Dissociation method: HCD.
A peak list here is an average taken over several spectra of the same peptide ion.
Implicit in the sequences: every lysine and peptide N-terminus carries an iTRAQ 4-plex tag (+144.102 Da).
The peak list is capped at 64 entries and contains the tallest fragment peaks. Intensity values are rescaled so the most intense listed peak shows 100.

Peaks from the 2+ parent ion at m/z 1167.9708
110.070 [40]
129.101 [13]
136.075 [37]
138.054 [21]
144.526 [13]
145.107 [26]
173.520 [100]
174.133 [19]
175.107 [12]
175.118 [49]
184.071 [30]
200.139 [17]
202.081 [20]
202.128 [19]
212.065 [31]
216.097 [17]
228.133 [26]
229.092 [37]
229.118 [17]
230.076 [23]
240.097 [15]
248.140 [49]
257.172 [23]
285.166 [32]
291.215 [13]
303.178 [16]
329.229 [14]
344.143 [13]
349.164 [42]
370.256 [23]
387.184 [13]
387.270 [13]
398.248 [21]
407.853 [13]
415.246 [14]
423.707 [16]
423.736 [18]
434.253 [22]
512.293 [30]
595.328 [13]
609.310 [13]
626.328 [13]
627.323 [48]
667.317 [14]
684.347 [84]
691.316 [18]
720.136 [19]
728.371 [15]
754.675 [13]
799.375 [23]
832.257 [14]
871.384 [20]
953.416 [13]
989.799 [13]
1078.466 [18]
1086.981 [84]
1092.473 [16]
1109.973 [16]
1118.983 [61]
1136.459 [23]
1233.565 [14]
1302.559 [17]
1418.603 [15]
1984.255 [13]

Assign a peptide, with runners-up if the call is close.
1. GM(ox)INDEDS(ph)AAEYDFSFQR: near certain, 99%

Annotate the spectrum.
immonium Y = 136.075, tag ion = 145.107, a1 = 174.133, y1 = 175.118, b1 = 202.128, y2-18 = 285.166, y2 = 303.178, b2 = 349.164, b3-64 = 398.248, a3 = 434.253, b4-64 = 512.293, b5-64 = 627.323, y5-17 = 667.317, y5 = 684.347, b5 = 691.316, y6 = 799.375, b7-64 = 871.384, parent-98^2 = 1118.983, y10 = 1233.565, y11-98 = 1302.559

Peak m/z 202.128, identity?
The m/z 202.128 peak is b1, meaning the first residue (G), charge 1+.

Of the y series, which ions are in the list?
y1, y2, y5, y6 and y10.

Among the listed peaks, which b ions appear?
b1, b2 and b5.